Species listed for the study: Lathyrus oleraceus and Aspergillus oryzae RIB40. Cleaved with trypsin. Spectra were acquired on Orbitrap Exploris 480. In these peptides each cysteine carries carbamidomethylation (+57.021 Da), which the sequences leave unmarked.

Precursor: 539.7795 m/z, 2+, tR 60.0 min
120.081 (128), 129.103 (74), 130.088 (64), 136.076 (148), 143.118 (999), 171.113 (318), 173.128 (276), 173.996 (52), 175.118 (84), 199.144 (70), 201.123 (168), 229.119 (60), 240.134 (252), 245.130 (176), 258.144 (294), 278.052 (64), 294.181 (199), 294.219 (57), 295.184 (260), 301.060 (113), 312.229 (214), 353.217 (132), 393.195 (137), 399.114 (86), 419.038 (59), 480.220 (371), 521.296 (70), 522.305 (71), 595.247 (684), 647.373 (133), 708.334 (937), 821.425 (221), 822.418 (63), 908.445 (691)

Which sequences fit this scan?
GISLIDSW[+31.9898]R
Match confidence: fairly high

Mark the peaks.
143.118  a2+
171.113  b2+
173.128  internal-IS-CO
175.118  y1+
201.123  internal-IS
229.119  internal-ID
240.134  b3-H2O+
258.144  b3+
353.217  b4-H2O+
393.195  y2+
480.220  y3+
595.247  y4+
708.334  y5+
821.425  y6+
908.445  y7+

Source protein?
chitinase (AO090020000207, Q2U4T9, Aspergillus oryzae), residues 347 to 355.